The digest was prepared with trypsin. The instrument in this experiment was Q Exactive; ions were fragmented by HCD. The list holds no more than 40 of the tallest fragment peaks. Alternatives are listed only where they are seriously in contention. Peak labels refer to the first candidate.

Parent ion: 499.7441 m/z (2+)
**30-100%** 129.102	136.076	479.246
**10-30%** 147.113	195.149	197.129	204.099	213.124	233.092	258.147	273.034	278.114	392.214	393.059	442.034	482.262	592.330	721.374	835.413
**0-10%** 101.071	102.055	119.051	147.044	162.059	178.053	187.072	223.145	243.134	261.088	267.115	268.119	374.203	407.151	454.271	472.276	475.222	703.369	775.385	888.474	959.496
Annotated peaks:
mz,ion
147.11,y1
392.21,y4
479.25,y5
592.33,y6
721.37,y7
835.41,y8
278.11,b2
129.10,y1-H2O
374.20,y4-H2O
703.37,y7-H2O
261.09,b2-NH3
243.13,internal-EL
258.15,internal-LSG
102.06,E immonium
136.08,Y immonium
Shortlist: {"YNELSGSTK": 0.99}
PTMs: none | Chemical formula: C42H67N11O17 | Theoretical neutral mass: 997.4716 Da | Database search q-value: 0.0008